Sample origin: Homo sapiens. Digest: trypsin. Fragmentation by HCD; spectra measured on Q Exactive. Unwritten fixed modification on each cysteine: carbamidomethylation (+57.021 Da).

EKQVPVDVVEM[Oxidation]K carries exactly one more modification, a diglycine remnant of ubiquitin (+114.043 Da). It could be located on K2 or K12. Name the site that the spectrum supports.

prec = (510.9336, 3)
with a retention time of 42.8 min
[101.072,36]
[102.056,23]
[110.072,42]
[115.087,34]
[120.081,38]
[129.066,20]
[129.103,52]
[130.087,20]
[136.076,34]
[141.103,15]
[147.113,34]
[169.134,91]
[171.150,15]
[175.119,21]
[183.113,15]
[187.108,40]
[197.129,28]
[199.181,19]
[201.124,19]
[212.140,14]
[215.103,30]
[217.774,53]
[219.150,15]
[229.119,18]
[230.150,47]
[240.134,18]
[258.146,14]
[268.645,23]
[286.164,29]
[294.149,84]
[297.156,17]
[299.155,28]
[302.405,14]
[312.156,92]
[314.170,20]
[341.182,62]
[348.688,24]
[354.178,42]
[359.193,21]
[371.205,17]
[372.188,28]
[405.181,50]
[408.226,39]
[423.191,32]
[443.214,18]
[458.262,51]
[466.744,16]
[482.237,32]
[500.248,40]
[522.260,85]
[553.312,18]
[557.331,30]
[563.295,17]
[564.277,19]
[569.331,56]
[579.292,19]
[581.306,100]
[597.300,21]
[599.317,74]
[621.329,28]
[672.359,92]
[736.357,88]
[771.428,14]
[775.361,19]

Site: K2. Peptide: EK[GG]QVPVDVVEM[Oxidation]K. A fit to y2 at 294.149, y4 at 522.260 and y6 at 736.357 is obtained with K2 and not with K12.

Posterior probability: 0.99
Assigned peaks: 101.072 is immonium Q, 102.056 is a1, 129.103 is y1-H2O, 130.087 is y1-NH3, 147.113 is y1, 230.150 is y2-CH4SO, 294.149 is y2, 312.156 is int. PVD, 314.170 is int. VDV, 348.688 is b5^2, 354.178 is b2-H2O, 359.193 is y3-CH4SO, 372.188 is b2, 405.181 is y3-H2O, 423.191 is y3, 443.214 is int. DVVE, 458.262 is y4-CH4SO, 466.744 is y8^2, 482.237 is b3-H2O, 500.248 is b3, 522.260 is y4, 557.331 is y5-CH4SO, 581.306 is b4-H2O, 599.317 is b4, 621.329 is y5, 672.359 is y6-CH4SO, 736.357 is y6, 771.428 is y7-CH4SO